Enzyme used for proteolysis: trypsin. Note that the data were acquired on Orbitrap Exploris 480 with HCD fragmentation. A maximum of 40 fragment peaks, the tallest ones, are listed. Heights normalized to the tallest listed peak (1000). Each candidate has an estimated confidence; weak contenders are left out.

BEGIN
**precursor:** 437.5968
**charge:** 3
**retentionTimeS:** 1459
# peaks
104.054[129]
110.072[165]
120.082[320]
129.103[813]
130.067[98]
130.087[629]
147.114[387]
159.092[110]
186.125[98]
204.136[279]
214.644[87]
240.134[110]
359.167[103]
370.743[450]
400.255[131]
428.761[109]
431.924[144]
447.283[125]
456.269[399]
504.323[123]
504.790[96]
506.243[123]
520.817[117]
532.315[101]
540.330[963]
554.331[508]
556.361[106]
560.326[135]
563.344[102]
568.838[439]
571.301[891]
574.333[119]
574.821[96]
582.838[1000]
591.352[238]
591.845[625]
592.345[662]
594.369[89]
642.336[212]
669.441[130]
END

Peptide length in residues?
Peptide length = 11 residues.

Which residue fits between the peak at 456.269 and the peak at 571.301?
Observed difference: 115.032. Matching residue: aspartate (D). Residue mass: 115.027.

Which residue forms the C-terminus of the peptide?
K (lysine).

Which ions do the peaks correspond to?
{"129.103": "y(1)-H2O", "130.087": "y(1)-NH3", "147.114": "y(1)", "159.092": "imm W", "186.125": "y(2)-H2O", "204.136": "y(2)", "370.743": "y(7)++", "400.255": "y(4)", "431.924": "p-NH3+++", "456.269": "b(3)", "504.790": "b(8)++", "554.331": "b(9)++", "556.361": "y(5)", "568.838": "y(10)-H2O++", "571.301": "b(4)", "574.333": "b(10)-NH3++", "582.838": "b(10)++", "642.336": "b(5)", "669.441": "y(6)"}

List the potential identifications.
RLWDALRPVGK, probability 99%

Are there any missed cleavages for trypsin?
The peptide has 1, after R1.